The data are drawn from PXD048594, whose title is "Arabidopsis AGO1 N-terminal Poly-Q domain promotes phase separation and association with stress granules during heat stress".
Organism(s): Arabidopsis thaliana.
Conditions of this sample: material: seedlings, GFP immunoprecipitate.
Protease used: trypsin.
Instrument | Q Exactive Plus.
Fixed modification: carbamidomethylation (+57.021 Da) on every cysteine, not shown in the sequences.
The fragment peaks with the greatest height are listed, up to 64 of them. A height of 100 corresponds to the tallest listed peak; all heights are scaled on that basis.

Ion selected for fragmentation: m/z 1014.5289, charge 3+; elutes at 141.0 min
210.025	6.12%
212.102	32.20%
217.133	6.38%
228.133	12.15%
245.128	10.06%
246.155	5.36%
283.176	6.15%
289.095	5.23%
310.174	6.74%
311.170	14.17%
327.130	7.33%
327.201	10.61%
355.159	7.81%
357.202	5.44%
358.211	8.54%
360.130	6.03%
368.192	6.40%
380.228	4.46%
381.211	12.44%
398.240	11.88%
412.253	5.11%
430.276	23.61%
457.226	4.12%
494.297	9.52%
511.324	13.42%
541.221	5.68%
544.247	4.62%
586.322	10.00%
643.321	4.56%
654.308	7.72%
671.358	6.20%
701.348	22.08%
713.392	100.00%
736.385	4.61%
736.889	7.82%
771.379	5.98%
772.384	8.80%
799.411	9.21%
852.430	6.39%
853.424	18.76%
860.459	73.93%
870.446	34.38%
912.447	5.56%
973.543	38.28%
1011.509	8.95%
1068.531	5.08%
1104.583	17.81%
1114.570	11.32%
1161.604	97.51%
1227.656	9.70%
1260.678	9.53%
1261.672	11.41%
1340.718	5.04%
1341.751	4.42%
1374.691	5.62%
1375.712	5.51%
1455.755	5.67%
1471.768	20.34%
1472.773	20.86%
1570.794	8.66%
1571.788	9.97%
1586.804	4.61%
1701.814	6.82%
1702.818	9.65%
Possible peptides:
1. QVVALCQAPFLLDDPNVGMLFPADAIAR (confidence 99%)
Modifications: only the fixed ones; Formula: C137H217N35O39S2; Calculated mass: 3040.5514 Da; Explained intensity: 90%; Cleavages seen: 20 of 27; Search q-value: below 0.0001; Protein's organism: Arabidopsis thaliana; Precursor neutral mass: 3040.565 Da; Residues the ladder does not order: Q1-V2, P9-F10, P15-N16, P22-D24, A25-I26, A27-R28
Peak identities:
210.025	6.12% unassigned
212.102	32.20% int. PN
217.133	6.38% int. PF-CO
228.133	12.15% b2
245.128	10.06% int. PF
246.155	5.36% y2
283.176	6.15% unassigned
289.095	5.23% int. CQ
310.174	6.74% b3-NH3
311.170	14.17% int. PNV
327.130	7.33% int. DPN
327.201	10.61% b3
355.159	7.81% int. PADA
357.202	5.44% y7^2
358.211	8.54% int. PFL
360.130	6.03% int. CQA
368.192	6.40% int. PNVG
380.228	4.46% b4-H2O
381.211	12.44% b4-NH3
398.240	11.88% b4
412.253	5.11% unassigned
430.276	23.61% y4
457.226	4.12% int. LLDD
494.297	9.52% b5-NH3
511.324	13.42% b5
541.221	5.68% unassigned
544.247	4.62% unassigned
586.322	10.00% int. PFLLD
643.321	4.56% unassigned
654.308	7.72% unassigned
671.358	6.20% b6
701.348	22.08% int. PFLLDD
713.392	100.00% y7
736.385	4.61% y14^2
736.889	7.82% y14^2 M+1
771.379	5.98% unassigned
772.384	8.80% unassigned
799.411	9.21% b7
852.430	6.39% b8-H2O
853.424	18.76% b8-NH3
860.459	73.93% y8
870.446	34.38% b8
912.447	5.56% unassigned
973.543	38.28% y9
1011.509	8.95% unassigned
1068.531	5.08% unassigned
1104.583	17.81% y10
1114.570	11.32% b10
1161.604	97.51% y11
1227.656	9.70% b11
1260.678	9.53% y12
1261.672	11.41% y12 M+1
1340.718	5.04% b12
1341.751	4.42% unassigned
1374.691	5.62% unassigned
1375.712	5.51% unassigned
1455.755	5.67% b13
1471.768	20.34% y14
1472.773	20.86% y14 M+1
1570.794	8.66% b14
1571.788	9.97% b14 M+1
1586.804	4.61% y15
1701.814	6.82% y16
1702.818	9.65% y16 M+1